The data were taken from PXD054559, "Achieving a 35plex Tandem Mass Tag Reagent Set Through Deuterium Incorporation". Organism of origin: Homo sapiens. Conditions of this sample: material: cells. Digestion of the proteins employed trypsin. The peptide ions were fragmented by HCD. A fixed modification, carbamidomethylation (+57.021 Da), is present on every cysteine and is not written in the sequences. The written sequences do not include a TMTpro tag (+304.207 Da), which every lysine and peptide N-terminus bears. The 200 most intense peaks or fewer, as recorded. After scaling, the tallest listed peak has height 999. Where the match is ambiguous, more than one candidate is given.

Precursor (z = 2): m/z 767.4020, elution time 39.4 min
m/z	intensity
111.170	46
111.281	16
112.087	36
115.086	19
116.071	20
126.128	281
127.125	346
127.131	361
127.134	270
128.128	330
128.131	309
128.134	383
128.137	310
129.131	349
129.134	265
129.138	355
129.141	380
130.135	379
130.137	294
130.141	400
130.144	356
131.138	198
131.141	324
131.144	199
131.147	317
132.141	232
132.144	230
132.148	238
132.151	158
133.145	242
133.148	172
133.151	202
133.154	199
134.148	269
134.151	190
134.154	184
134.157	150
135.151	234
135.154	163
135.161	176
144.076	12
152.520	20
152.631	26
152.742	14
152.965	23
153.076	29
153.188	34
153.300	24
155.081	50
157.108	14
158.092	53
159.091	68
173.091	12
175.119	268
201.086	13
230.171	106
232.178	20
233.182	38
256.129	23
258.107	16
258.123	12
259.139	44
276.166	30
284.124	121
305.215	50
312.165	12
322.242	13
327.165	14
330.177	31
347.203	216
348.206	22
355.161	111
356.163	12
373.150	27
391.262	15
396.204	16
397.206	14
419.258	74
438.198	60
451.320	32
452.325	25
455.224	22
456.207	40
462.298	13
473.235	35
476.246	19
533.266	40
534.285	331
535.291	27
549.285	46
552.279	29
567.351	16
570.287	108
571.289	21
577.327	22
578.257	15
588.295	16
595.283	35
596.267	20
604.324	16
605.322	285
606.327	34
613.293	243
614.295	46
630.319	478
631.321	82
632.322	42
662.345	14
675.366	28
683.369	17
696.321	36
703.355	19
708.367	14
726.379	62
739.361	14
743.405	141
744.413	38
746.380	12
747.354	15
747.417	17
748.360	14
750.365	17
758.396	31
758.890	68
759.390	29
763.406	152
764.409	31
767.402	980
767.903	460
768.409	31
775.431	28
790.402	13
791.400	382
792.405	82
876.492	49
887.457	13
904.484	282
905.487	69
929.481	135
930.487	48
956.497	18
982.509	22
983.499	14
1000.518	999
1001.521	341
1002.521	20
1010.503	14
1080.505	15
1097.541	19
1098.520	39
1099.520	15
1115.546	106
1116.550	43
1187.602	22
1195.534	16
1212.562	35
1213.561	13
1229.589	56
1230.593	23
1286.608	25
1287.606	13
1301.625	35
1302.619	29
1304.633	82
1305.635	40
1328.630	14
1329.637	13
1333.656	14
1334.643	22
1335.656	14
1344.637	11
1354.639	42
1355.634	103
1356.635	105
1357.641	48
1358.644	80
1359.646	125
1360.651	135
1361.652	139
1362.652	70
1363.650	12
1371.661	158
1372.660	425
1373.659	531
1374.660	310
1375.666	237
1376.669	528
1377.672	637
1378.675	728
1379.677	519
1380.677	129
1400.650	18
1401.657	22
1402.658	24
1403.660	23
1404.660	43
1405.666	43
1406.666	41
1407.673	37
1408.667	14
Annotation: y(1) (175.119), y(2) (276.166), y(3) (347.203), y(4) (476.246), y(5) (533.266), y(6) (630.319), y(7) (743.405), y(8) (929.481), y(9) (1000.518), y(10) (1115.546), b(1) (419.258), b(2) (534.285), b(3) (605.322), b(4) (791.400), b(5) (904.484), b(8) (1187.602), y(1)-H2O (157.108), y(1)-NH3 (158.092), y(2)-NH3 (259.139), y(3)-NH3 (330.177), y(6)-NH3 (613.293), y(7)-NH3 (726.379), y(9)-H2O (982.509), y(9)-NH3 (983.499), y(10)-H2O (1097.541), y(10)-NH3 (1098.520), b(3)-NH3 (588.295), b(5)-NH3 (887.457), a(1) (391.262), a(3) (577.327), a(4) (763.406), a(5) (876.492), parent-H2O++ (758.396), parent-NH3++ (758.890), parent++ (767.402), internal PG (155.081), internal AT (173.091), internal EA (201.086), internal GEA (258.107), internal AW (258.123), internal PGE (284.124), internal PGEA (355.161), internal DAW (373.150), internal LPGE (397.206), internal PGEAT (456.207), imm. R-NH3 (112.087), imm. W (159.091), whole tag (305.215), tag reporter (126.128), tag reporter (127.125), tag reporter (127.131), tag reporter (127.134), tag reporter (128.128), tag reporter (128.131), tag reporter (128.134), tag reporter (128.137), tag reporter (129.131), tag reporter (129.134), tag reporter (129.138), tag reporter (129.141), tag reporter (130.135), tag reporter (130.137), tag reporter (130.141), tag reporter (130.144), tag reporter (131.138), tag reporter (131.141), tag reporter (131.144), tag reporter (131.147), tag reporter (132.141), tag reporter (132.144), tag reporter (132.148), tag reporter (132.151), tag reporter (133.145), tag reporter (133.148), tag reporter (133.151), tag reporter (133.154), tag reporter (134.148), tag reporter (134.151), tag reporter (134.154), tag reporter (134.157), tag reporter (135.151), tag reporter (135.154), tag reporter (135.161), y(3) isotope (348.206), internal PGEA isotope (356.163), b(2) isotope (535.291), b(3) isotope (606.327), y(6)-NH3 isotope (614.295), y(6) isotope (631.321), y(6) 2nd isotope (632.322), y(7) isotope (744.413), parent-NH3++ isotope (759.390), a(4) isotope (764.409), parent++ isotope (767.903), parent++ 2nd isotope (768.409), b(4) isotope (792.405), b(5) isotope (905.487), y(8) isotope (930.487), y(9) isotope (1001.521), y(9) 2nd isotope (1002.521), y(10)-NH3 isotope (1099.520), y(10) isotope (1116.550)
Interpretation: NDAWLPGEATR
How sure: 0.99
Modifications: only the fixed ones; Elemental formula: C61[13C]7H105N17[15N]2O21; Calculated monoisotopic mass: 1532.7908 Da; Precursor error: -0.9 ppm; Share of listed intensity explained: 71%; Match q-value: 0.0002; Organism: Homo sapiens; Measured neutral mass: 1532.789 Da